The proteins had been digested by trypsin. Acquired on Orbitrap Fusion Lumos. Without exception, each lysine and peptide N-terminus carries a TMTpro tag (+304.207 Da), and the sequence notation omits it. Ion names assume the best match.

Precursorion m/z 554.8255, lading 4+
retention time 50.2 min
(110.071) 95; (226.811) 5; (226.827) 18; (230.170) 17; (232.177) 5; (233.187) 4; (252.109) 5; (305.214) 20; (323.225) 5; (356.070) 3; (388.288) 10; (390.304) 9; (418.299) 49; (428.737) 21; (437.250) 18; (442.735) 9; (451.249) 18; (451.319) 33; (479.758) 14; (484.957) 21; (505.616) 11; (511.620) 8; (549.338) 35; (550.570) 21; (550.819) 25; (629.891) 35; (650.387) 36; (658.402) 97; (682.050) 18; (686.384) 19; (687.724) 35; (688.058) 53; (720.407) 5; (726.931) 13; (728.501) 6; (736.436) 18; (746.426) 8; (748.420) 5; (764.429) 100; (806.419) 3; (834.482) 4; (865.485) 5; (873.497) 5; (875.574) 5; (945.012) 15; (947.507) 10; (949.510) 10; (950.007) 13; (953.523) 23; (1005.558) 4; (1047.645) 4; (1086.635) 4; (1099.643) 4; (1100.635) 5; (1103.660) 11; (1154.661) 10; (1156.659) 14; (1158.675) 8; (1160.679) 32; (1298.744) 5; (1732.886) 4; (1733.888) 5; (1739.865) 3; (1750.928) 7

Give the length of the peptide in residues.
Residues: 12.

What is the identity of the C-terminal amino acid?
The residue is lysine (K).

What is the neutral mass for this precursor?
Evaluating 4 × (m/z − 1.00728) gives 2215.273 Da.

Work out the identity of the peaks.
110.071 is imm H, 252.109 is internal NH, 305.214 is tag ion, 390.304 is a1, 418.299 is b1, 442.735 is b5-NH3++, 451.249 is b5++, 451.319 is y1, 479.758 is b6++, 484.957 is y8+++, 549.338 is b2, 550.570 is prec-NH3++++, 550.819 is prec-NH3++++ M+1, 629.891 is y6++, 650.387 is b3, 658.402 is y7++, 726.931 is y8++, 736.436 is a4, 746.426 is b4-H2O, 764.429 is b4, 834.482 is y10++

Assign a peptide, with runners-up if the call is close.
1) LMTNHGGGNFKK (99%)